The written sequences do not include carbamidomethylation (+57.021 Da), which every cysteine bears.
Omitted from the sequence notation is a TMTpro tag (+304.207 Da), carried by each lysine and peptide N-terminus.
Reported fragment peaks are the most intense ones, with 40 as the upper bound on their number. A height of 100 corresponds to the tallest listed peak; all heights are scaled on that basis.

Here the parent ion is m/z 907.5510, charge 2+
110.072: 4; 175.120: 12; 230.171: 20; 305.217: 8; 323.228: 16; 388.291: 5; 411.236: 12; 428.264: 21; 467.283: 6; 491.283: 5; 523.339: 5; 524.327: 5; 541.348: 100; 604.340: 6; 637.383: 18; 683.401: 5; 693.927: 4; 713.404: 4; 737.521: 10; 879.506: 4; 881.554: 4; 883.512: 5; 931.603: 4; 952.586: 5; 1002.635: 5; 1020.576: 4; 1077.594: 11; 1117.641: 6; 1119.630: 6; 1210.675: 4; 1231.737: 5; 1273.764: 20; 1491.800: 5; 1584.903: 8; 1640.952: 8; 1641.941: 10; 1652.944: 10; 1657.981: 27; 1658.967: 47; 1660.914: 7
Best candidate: KGHAVGDIPGVR
Probability: 99%
Modified residues: only the fixed ones
Elemental formula: C68[13C]14H138N20[15N]4O21
Calculated monoisotopic mass: 1813.0819 Da
Share of listed intensity explained: 53%
Bonds covered: 8 of 11
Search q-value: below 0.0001
Protein: Small ribosomal subunit protein uS12 (Rps23, P62267)
Residues: 108-119
Species: Mus musculus
Measured neutral mass: 1813.087 Da
Explained peaks: 175.120 y1 | 428.264 y4 | 541.348 y5 | 713.404 y7 | 883.512 y9 | 1020.576 y10 | 1077.594 y11 | 737.521 b1 | 931.603 b3 | 1002.635 b4 | 1273.764 b7 | 637.383 b7(2+) | 693.927 b8(2+) | 411.236 y4-17 | 524.327 y5-17 | 110.072 imm H | 305.217 intact tag

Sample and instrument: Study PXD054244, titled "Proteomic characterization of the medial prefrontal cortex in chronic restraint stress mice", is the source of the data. The sample under study is from Mus musculus. Recorded for this sample: material: medial prefrontal cortex. Protein cleavage by trypsin. Spectra from Orbitrap Fusion Lumos.